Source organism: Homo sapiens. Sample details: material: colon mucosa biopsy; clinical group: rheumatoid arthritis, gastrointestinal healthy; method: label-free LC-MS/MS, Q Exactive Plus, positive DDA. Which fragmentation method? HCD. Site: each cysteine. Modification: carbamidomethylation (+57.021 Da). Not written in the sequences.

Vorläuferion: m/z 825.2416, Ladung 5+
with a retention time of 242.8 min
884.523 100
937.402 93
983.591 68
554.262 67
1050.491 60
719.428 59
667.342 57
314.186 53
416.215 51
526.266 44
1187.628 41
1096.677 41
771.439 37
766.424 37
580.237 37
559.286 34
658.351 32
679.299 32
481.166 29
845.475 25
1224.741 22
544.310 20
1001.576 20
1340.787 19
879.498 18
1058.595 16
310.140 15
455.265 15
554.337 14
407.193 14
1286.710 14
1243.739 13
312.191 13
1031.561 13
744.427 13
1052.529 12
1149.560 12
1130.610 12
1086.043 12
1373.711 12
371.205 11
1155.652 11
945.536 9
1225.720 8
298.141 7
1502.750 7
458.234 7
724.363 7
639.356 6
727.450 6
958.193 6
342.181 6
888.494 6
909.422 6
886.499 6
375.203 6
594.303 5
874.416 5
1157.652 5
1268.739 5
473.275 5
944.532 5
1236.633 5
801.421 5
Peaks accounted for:
371.205	y3+ +SHK
458.234	y4+ +S
559.286	y5+ +T
658.351	y6+ +V
771.439	y7+ +L
884.523	y8+ +L
983.591	y9+ +V
1096.677	y10+ +L
1243.739	y11+ +F
1340.787	y12+ +P
719.428	y13++ +P
1225.720	y11-H2O+
342.181	internal PPF
375.203	internal NFL
455.265	internal PPFL
554.337	internal PPFLV
Potential peptides:
- [Carbamyl]-QSFVYKKDGNFLKLPDTDCRQTPPFLVLLVTSSHK | 90%
Calculated monoisotopic mass: 4121.1408 Da; Precursor error: +7.5 ppm; Bonds covered: 11 of 34; Measured neutral mass: 4121.172 Da; Order not shown by the fragments: Q1-T22, S33-K35